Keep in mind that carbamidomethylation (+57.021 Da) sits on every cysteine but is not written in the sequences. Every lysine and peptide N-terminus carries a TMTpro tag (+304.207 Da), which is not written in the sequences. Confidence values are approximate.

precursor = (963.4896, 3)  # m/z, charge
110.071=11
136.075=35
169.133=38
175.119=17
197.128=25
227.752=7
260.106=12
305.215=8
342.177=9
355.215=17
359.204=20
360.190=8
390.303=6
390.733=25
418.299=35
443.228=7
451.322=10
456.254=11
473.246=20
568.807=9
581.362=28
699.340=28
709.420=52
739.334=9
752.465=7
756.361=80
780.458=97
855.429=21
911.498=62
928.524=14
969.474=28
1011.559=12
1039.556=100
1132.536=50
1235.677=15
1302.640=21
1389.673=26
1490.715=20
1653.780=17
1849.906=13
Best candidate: LYQAMQPVYTSGIYNVGPENPSR (confidence 0.99)
Modifications: only the fixed ones | Monoisotopic mass: 2887.4499 Da | Matched intensity: 89% | Observed mass: 2887.447 Da
Fragment annotation: immonium Y (136.075), int. PV-CO (169.133), y1 (175.119), int. PV (197.128), int. MQ (260.106), whole tag (305.215), y3-NH3 (342.177), y3 (359.204), int. PVY (360.190), a1 (390.303), b1 (418.299), y4 (473.246), b2 (581.362), y6 (699.340), b3 (709.420), y7-NH3 (739.334), a4 (752.465), y7 (756.361), b4 (780.458), y8 (855.429), b5 (911.498), y9 (969.474), a6 (1011.559), b6 (1039.556), y10 (1132.536), b8 (1235.677), y12 (1302.640), y13 (1389.673), y14 (1490.715), y15 (1653.780), y17 (1849.906)

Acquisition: The sample was obtained from Homo sapiens. Conditions of this sample: material: cells. Cleaved with trypsin. For these spectra the fragmentation method was HCD.